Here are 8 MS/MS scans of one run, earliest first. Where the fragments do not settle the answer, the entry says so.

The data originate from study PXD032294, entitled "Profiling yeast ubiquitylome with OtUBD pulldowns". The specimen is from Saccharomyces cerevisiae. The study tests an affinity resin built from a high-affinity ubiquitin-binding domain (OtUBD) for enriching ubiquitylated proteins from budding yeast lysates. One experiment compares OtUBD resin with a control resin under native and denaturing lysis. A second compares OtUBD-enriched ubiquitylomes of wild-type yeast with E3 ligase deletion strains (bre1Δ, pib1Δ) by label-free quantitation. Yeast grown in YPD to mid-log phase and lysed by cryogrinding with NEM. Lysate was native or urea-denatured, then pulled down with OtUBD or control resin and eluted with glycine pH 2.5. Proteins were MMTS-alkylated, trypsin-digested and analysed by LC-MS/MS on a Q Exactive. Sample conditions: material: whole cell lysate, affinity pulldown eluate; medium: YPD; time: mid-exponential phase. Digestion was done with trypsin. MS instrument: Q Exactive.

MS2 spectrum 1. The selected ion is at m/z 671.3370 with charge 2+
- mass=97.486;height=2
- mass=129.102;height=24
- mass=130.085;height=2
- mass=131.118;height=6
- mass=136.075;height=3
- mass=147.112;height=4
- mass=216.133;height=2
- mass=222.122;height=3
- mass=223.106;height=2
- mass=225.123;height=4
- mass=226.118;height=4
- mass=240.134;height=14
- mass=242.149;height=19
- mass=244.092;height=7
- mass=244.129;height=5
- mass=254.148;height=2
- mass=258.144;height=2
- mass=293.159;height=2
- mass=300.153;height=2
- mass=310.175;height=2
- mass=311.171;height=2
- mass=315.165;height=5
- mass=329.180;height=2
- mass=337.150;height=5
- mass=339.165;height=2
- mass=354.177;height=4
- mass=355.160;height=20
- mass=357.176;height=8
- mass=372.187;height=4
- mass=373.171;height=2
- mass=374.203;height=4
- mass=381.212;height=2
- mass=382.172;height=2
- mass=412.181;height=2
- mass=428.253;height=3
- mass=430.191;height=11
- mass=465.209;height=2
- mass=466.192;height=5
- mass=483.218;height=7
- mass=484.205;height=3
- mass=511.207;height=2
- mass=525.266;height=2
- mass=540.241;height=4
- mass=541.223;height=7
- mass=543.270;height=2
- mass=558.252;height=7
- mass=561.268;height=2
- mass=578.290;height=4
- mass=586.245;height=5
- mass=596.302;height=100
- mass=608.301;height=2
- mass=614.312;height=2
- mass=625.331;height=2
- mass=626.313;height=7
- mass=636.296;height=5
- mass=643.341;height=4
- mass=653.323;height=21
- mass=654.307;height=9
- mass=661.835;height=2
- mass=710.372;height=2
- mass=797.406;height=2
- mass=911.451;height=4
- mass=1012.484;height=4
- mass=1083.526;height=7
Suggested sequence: EKATNSSLEAYK isolated at M+1, fairly confident
Labelled peaks: y1 +K = 147.112, y2 +Y = 310.175, y3 +A = 381.212, y6 +SLE = 710.372, y7 +S = 797.406, y8 +N = 911.451, y9 +T = 1012.484, y10 +A = 1083.526, b2 +EK = 258.144, b3 +A = 329.180, y1-H2O = 129.102, y1-NH3 = 130.085, b2-H2O = 240.134, b3-H2O = 311.171, prec-H2O 2+ = 661.835, imm Y = 136.075

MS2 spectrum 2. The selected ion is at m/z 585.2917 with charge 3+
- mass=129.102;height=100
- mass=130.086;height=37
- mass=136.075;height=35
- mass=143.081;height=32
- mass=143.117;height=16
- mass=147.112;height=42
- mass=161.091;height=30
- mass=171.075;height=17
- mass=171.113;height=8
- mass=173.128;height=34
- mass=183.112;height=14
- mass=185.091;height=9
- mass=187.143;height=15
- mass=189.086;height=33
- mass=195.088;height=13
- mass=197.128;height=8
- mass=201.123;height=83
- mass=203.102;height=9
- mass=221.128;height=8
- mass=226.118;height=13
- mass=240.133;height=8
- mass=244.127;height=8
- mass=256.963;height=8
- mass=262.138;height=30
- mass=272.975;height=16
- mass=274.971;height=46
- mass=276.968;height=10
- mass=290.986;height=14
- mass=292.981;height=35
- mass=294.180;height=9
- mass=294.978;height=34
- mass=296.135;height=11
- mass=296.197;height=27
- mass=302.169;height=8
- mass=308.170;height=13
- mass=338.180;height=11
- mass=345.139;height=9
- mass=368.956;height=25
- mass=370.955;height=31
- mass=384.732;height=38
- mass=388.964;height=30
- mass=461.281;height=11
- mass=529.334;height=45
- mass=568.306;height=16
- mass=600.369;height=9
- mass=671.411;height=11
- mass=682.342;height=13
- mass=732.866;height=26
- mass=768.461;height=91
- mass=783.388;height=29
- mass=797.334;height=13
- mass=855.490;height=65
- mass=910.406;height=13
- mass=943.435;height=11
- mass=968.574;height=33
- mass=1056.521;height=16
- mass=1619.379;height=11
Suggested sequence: STTTGHLIYK(me)C(mmts)GGIDK, doubtful
Labelled peaks: y1 +K = 147.112, y2 +D = 262.138, y8 = 943.435, y9 +I = 1056.521, y12 2+ +GHL = 682.342, y13 2+ +T = 732.866, y14 2+ +T = 783.388, b2 +ST = 189.086, y1-H2O = 129.102, y1-NH3 = 130.086, y2-H2O = 244.127, b2-H2O = 171.075, a2 = 161.091, TGH internal = 296.135, GHL internal = 308.170, imm Y = 136.075

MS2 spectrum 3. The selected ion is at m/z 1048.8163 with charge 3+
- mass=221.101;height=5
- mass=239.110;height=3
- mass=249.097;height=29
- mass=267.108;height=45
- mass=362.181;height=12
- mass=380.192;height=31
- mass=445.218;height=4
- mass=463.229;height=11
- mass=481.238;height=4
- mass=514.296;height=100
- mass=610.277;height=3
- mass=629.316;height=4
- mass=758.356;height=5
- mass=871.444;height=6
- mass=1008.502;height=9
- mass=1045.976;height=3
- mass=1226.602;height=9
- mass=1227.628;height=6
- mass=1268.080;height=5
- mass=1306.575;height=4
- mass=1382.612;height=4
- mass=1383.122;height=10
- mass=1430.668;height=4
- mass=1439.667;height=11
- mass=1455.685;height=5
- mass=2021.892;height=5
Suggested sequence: EHLTEGGNMAFHN(deam)HLNDFAHIEDPLER, tentative; EHLTEGGN(deam)MAFHNHLNDFAHIEDPLER, doubtful; EHLTEGGNMAFHNHLNDFAHIEDPLER isolated at M+1, doubtful
Labelled peaks, taking the likeliest candidate: y4 = 514.296, y5 +D = 629.316, y6 +E = 758.356, y7 +I = 871.444, y8 +H = 1008.502, y10 +FA = 1226.602, y12 +ND = 1455.685, y22 2+ = 1268.080, y24 2+ +TE = 1383.122, y25 2+ +L = 1439.667, b2 +EH = 267.108, b3 +L = 380.192, b4 +T = 481.238, b5 +E = 610.277, y25-H2O 2+ = 1430.668, b2-H2O = 249.097, b3-H2O = 362.181, b4-H2O = 463.229, b12-H2O = 1306.575, a2 = 239.110

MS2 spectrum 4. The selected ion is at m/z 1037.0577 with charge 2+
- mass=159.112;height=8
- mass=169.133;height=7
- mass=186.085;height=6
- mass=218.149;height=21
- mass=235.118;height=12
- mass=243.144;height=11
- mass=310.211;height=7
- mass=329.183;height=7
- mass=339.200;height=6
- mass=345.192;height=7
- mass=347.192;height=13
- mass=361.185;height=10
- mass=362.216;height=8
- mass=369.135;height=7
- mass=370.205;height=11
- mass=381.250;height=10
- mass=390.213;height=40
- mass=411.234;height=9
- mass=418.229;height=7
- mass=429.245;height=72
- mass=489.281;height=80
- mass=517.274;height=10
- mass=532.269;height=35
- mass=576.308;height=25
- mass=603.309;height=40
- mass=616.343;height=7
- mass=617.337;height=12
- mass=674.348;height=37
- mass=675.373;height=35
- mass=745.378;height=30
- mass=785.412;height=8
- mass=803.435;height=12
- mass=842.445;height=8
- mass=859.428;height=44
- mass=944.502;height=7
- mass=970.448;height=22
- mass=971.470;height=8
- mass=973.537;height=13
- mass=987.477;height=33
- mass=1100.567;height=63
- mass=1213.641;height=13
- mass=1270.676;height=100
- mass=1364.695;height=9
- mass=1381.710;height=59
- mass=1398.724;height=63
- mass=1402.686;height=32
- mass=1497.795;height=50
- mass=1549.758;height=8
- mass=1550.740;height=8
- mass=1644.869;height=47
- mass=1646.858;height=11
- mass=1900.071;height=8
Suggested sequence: SVK(gg)FVQGLLQNAAANAEAK, fairly confident
Labelled peaks: y2 +AK = 218.149, y3 +E = 347.192, y4 +A = 418.229, y5 +N = 532.269, y6 +A = 603.309, y7 +A = 674.348, y8 +A = 745.378, y9 +N = 859.428, y10 +Q = 987.477, y11 +L = 1100.567, y12 +L = 1213.641, y13 +G = 1270.676, y14 +Q = 1398.724, y15 +V = 1497.795, y16 +F = 1644.869, b3 +SVK(gg) = 429.245, b4 +F = 576.308, b5 +V = 675.373, b6 +Q = 803.435, b8 +GL = 973.537, y3-H2O = 329.183, y10-NH3 = 970.448, y14-NH3 = 1381.710, b3-H2O = 411.234, b7-H2O = 842.445, a2 = 159.112, QG internal = 186.085, K(gg)F-CO internal = 362.216, K(gg)F internal = 390.213, VK(gg)F internal = 489.281, K(gg)FVQ internal = 617.337

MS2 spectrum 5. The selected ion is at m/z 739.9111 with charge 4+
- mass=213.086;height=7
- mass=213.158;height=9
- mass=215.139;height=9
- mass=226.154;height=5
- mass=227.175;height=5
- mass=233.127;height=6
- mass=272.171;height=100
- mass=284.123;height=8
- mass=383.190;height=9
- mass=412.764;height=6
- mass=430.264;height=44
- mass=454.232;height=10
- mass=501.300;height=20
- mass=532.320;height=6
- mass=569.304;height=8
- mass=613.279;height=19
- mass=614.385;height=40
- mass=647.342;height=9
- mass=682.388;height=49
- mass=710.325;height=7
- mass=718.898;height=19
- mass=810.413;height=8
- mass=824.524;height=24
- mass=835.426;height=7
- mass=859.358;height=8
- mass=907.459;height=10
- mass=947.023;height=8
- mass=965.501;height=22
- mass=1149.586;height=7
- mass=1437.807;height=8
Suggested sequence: TGPK(gg)ALPDAVTIIEPKEEEPILAPSVK, doubtful
Labelled peaks: y4 = 430.264, y5 +A = 501.300, y6 +L = 614.385, y8 +PI = 824.524, y8 2+ = 412.764, y13 2+ = 718.898, y17 2+ = 947.023, b5 = 569.304, b6 +L = 682.388, b9 +PDA = 965.501, PD internal = 213.086, TI internal = 215.139, PK internal = 226.154, II internal = 227.175, PDA internal = 284.123, PDAV internal = 383.190, PKEEE internal = 613.279

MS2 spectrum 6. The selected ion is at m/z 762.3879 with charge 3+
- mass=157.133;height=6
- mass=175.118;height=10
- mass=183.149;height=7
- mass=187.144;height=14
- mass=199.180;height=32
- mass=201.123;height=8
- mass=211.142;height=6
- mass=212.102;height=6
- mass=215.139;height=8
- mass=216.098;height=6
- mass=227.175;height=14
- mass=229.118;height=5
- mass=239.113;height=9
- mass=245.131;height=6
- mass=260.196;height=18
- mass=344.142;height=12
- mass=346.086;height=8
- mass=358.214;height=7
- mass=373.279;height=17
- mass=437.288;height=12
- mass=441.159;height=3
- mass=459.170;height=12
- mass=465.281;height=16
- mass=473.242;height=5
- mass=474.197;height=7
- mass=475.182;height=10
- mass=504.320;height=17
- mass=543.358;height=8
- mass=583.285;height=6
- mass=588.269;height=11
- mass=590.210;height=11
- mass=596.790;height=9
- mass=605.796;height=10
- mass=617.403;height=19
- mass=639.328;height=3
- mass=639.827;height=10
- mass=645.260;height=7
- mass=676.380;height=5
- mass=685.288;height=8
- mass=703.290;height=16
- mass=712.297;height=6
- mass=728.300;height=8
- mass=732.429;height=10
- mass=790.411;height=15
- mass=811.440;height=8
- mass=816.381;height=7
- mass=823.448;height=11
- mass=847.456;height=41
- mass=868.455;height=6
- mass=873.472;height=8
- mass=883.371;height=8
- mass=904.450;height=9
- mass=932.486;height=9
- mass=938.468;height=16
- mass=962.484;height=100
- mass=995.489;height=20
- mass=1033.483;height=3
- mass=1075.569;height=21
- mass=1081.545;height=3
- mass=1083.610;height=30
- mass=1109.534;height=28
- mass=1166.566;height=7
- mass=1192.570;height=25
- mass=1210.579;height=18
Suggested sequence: no reliable match

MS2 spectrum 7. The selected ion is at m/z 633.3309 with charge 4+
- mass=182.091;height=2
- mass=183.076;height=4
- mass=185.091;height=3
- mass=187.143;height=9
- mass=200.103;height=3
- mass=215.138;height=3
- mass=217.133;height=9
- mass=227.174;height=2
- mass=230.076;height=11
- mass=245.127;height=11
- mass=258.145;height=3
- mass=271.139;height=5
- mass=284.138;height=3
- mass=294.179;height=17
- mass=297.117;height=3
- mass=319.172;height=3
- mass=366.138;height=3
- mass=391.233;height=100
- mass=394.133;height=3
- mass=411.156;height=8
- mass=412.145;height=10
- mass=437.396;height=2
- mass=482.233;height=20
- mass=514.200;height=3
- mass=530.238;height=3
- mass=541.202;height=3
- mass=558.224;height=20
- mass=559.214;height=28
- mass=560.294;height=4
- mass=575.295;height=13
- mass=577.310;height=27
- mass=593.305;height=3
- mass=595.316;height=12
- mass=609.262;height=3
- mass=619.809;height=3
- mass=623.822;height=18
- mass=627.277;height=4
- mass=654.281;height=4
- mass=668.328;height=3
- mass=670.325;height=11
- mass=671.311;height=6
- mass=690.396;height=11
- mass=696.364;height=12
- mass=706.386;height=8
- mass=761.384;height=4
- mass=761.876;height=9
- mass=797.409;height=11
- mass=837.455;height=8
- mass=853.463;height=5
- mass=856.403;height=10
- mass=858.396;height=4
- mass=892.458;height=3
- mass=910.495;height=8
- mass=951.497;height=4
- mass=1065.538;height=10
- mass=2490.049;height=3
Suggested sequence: VK(glut)GIDFHPTEPWVLTTLYSGR, doubtful
Labelled peaks: y3 +SGR = 319.172, y4 +Y = 482.233, y5 +L = 595.316, y6 +T = 696.364, y7 +T = 797.409, y8 +L = 910.495, b10 2+ = 619.809, b11 2+ +P = 668.328, y5-H2O = 577.310

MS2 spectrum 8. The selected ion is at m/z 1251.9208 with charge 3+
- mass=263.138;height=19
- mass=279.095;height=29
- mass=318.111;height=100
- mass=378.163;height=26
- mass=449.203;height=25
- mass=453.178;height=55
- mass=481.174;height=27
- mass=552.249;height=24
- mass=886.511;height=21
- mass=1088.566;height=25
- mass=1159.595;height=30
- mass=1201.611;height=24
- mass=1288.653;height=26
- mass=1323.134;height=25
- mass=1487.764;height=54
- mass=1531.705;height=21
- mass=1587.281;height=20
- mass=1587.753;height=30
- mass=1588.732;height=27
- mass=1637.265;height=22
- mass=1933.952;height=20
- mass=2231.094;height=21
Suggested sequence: AMDYVLDDNADEGLALLDESDAKEASDQTINALAR isolated at M+1, leaning; AMDYVLDDN(deam)ADEGLALLDESDAKEASDQTINALAR, doubtful
Deamidation and a 13C precursor both add about 1 Da.
Labelled peaks, taking the likeliest candidate: y8 = 886.511, y10 +SD = 1088.566, y11 +A = 1159.595, y12 +E = 1288.653, y14 +AK = 1487.764, y21 = 2231.094, y25 2+ = 1323.134, y30 2+ = 1587.281, b3 +AMD = 318.111, b4 +Y = 481.174, a4 = 453.178, YV internal = 263.138, DY internal = 279.095, DYV internal = 378.163